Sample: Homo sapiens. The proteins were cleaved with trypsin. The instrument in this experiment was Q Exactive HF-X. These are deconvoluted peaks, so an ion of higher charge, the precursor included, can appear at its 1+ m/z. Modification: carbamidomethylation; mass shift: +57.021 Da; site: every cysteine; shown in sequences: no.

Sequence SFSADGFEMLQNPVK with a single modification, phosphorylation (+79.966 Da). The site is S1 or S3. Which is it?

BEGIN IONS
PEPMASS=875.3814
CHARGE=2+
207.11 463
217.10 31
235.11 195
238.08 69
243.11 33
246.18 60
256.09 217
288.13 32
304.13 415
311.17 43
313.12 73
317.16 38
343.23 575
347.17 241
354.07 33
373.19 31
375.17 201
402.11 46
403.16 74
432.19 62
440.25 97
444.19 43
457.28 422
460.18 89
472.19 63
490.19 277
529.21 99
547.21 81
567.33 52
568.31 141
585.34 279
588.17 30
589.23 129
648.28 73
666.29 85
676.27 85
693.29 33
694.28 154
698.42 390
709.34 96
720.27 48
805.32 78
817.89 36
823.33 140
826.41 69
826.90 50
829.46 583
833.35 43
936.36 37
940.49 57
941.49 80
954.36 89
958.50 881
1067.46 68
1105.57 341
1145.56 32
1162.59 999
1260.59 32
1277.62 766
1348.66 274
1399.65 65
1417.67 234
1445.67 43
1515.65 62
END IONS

Site = S3; peptide = SFS[Phospho]ADGFEMLQNPVK. Take b2 at 235.11 and y13 at 1515.65: this evidence fits S3 and not S1.

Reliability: high, 99%
Ion assignments: 207.11 (a2), 217.10 (b2-H2O), 235.11 (b2), 243.11 (int. QN), 246.18 (y2), 304.13 (b3-H3PO4), 311.17 (int. NPV), 343.23 (y3), 354.07 (int. S[Phospho]AD), 373.19 (int. MLQ), 375.17 (b4-H3PO4), 402.11 (b3), 440.25 (y4-NH3), 457.28 (y4), 490.19 (b5-H3PO4), 547.21 (b6-H3PO4), 568.31 (y5-NH3), 585.34 (y5), 588.17 (b5), 694.28 (b7-H3PO4), 698.42 (y6), 709.34 (y13-H3PO4²⁺), 823.33 (b8-H3PO4), 829.46 (y7), 940.49 (y8-H2O), 954.36 (b9-H3PO4), 958.50 (y8), 1067.46 (b10-H3PO4), 1105.57 (y9), 1145.56 (y10-NH3), 1162.59 (y10), 1260.59 (y11-NH3), 1277.62 (y11), 1348.66 (y12), 1417.67 (y13-H3PO4), 1515.65 (y13)